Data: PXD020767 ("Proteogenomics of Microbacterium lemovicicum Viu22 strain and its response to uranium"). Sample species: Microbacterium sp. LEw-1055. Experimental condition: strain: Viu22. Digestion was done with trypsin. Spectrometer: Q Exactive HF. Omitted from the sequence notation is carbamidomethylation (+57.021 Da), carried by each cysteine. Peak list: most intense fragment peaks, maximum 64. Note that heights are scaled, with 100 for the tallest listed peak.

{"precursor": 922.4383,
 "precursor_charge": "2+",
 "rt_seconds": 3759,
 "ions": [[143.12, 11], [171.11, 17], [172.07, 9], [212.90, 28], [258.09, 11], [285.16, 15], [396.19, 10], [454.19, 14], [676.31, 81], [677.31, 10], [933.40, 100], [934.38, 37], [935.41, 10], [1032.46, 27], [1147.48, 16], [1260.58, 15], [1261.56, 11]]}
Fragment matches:
y6	676.31
y8 +PC	933.40
y9 +V	1032.46
y10 +D	1147.48
y11 +L	1260.58
b2 +VA	171.11
b4-H2O	396.19
b5-NH3	454.19
a2	143.12
int NG	172.07
int PC	258.09
int NGL	285.16
First choice: VAENGLLDVPCPNCGTK
Match probability: 0.90
Alternatives: nothing close
Elemental formula: C76H126N22O27S2 | Calculated monoisotopic mass: 1842.8604 Da | Bond coverage: 6 of 16 | Precursor neutral mass: 1842.862 Da